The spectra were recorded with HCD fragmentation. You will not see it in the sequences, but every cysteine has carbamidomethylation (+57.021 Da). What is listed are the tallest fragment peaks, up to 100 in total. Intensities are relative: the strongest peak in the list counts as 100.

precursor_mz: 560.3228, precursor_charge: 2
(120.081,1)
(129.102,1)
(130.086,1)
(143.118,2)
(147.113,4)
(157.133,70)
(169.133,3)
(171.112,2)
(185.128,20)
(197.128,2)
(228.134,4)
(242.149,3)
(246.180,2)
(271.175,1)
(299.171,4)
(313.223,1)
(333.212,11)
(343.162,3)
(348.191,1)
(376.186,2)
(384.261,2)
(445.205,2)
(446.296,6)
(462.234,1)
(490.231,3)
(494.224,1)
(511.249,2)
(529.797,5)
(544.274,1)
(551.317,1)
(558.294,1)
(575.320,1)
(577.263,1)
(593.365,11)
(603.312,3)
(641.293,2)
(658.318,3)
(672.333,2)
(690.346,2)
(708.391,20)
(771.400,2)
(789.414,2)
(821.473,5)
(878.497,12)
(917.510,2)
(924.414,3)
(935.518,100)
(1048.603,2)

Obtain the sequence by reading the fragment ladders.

Precursor (2+) at m/z 560.3228: neutral mass 1118.631 Da.

y fragments, read from the C-terminus, starting with one water and one proton (19.018):
y1 147.113: +128.095 = K
y2 246.180: +99.067 = V
y3 333.212: +87.032 = S
y4 446.296: +113.084 = L/I
y5 593.365: +147.069 = F
y6 708.391: +115.026 = D
y7 821.473: +113.082 = L/I
y8 878.497: +57.024 = G
y9 935.518: +57.021 = G
y10 1048.603: +113.085 = L/I
How far from the last y ion to MH+? 71.04 = A

b ladder as read from the N-terminus, with a proton (1.007) as the base:
b2 185.128: +184.121 = a gap that may be A + L/I (this step gives no order)
b3 242.149: +57.021 = G
b4 299.171: +57.022 = G

The peptide matched here is ALGGLDFLSVK; its mass is calculated as 1118.634 Da. Note that the steps do not separate L from I.

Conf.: 99%
Fragment annotation:
Imm-F	120.08
y1-H2O	129.10
y1-NH3	130.09
internal-LG-CO	143.12
y1	147.11
a2	157.13
internal-LG	171.11
b2	185.13
internal-LGG	228.13
b3	242.15
y2	246.18
a4	271.18
b4	299.17
y3	333.21
internal-GGLD	343.16
internal-FLS	348.19
internal-LDF	376.19
y4	446.30
p-H2O++	551.32
y5	593.37
y6	708.39
y7	821.47
y8	878.50
y9-H2O	917.51
y9	935.52
y10	1048.60